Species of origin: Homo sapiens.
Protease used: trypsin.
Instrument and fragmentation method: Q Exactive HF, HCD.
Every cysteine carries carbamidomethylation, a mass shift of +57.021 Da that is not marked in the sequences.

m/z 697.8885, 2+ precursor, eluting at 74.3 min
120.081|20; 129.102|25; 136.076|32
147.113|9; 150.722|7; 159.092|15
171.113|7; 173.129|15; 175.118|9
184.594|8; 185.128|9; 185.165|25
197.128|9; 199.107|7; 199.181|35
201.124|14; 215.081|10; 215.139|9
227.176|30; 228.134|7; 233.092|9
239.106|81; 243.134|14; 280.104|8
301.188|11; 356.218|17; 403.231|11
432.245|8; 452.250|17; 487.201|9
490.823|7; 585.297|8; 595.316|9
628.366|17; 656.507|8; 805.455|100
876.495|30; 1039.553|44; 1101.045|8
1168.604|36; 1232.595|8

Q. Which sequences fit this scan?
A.
  ILEYAPLGTVYR (99%)

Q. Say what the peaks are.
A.
| m/z | ion |
|---|---|
| 136.076 | Y immonium |
| 171.113 | int. LG |
| 173.129 | int. TV-CO |
| 175.118 | y1 |
| 199.181 | a2 |
| 201.124 | int. TV |
| 215.139 | int. LE-CO |
| 227.176 | b2 |
| 243.134 | int. LE |
| 356.218 | b3 |
| 403.231 | y7++ |
| 595.316 | y5 |
| 805.455 | y7 |
| 876.495 | y8 |
| 1039.553 | y9 |
| 1168.604 | y10 |

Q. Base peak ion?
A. The peak at m/z 805.455 belongs to y7, i.e. the last 7 residues (PLGTVYR), charge 1+.